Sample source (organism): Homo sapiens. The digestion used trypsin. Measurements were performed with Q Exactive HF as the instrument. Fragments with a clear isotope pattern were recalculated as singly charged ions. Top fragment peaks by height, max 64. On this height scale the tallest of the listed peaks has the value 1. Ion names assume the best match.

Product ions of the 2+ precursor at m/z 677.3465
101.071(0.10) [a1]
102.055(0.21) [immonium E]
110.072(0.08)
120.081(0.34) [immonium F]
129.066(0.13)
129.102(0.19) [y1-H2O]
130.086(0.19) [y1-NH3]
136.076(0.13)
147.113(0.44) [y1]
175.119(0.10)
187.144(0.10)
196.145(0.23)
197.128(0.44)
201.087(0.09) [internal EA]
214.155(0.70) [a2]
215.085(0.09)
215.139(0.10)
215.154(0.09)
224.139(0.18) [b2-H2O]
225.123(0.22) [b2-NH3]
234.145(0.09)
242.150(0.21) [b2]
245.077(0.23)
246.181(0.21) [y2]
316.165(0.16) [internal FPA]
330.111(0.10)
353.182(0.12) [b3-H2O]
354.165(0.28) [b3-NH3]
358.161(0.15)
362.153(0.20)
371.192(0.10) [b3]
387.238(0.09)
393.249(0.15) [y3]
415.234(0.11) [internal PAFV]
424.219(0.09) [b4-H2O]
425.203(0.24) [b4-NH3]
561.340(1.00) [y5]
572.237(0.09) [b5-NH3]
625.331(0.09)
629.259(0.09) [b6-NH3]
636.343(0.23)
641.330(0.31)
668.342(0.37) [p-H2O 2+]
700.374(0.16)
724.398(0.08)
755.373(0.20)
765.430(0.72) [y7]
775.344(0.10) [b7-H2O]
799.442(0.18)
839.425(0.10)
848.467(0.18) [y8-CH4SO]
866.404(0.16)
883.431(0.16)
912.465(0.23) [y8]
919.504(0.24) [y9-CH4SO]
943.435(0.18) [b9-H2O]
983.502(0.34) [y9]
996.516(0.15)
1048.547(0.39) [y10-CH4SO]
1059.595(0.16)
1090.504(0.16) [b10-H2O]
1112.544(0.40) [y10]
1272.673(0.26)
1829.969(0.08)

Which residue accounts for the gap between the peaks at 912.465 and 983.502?
The match is alanine (A): gap 71.037, residue mass 71.037.

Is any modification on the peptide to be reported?
Yes, namely oxidation on M5.

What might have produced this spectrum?
QIEAM[Oxidation]GFPAFVK (confident)

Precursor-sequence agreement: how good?
Taking 677.3472 as the calculated m/z, the error equals -1.0 ppm.

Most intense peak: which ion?
m/z 561.340 is due to y5, that is, the last 5 residues (PAFVK), charge 1+.

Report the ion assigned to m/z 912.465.
You are looking at y8 at m/z 912.465, which corresponds to the last 8 residues (MGFPAFVK), charge 1+.